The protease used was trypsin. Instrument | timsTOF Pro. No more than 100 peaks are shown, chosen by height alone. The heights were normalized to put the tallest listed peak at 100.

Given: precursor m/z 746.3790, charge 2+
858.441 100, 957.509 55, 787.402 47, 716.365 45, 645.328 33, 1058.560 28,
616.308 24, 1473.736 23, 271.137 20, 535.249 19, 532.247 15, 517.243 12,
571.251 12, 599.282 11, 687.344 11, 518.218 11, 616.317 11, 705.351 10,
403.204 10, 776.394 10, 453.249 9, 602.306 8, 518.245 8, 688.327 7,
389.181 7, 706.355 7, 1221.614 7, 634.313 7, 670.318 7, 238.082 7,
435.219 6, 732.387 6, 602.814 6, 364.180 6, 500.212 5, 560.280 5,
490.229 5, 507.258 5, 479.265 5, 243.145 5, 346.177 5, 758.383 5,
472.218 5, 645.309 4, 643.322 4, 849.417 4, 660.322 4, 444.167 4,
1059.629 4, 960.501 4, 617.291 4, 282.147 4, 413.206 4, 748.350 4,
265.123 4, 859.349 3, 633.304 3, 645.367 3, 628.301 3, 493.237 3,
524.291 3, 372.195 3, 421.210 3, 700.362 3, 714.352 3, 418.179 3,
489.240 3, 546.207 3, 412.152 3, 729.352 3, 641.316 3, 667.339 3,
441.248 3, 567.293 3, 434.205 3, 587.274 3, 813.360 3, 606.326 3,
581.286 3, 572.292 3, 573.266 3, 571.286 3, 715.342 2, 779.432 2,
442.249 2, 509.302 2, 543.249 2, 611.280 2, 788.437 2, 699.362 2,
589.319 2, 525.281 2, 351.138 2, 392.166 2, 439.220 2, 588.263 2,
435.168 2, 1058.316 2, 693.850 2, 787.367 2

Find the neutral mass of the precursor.
1490.743 Da, calculated as (m/z − 1.00728) × 2.

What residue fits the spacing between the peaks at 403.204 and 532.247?
The two peaks differ by 129.043; this matches glutamate (E), residue mass 129.043.

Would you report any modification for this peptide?
No, none to report.

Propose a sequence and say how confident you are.
GNVYTVAAALENNR - near certain, 99%

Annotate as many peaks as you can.
a3	243.145
b3	271.137
y3	403.204
y8-NH3^2+	421.210
b4	434.205
internal YTVA	435.219
y9^2+	479.265
a5	507.258
b5-H2O	517.243
b5-NH3	518.218
b5-H2O 13C	518.245
y4	532.247
b5	535.249
y11-H2O^2+	602.306
a6	606.326
b6-H2O	616.308
b6-NH3	617.291
y5-NH3	628.301
b6	634.313
y5	645.328
b7-H2O	687.344
b7-NH3	688.327
b7	705.351
b7 13C	706.355
y6	716.365
b8-H2O	758.383
b8	776.394
y7	787.402
y8	858.441
y9	957.509
b10	960.501
y10	1058.560
y11	1221.614

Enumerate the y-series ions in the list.
y3, y4, y5, y6, y7, y8, y9, y10 and y11.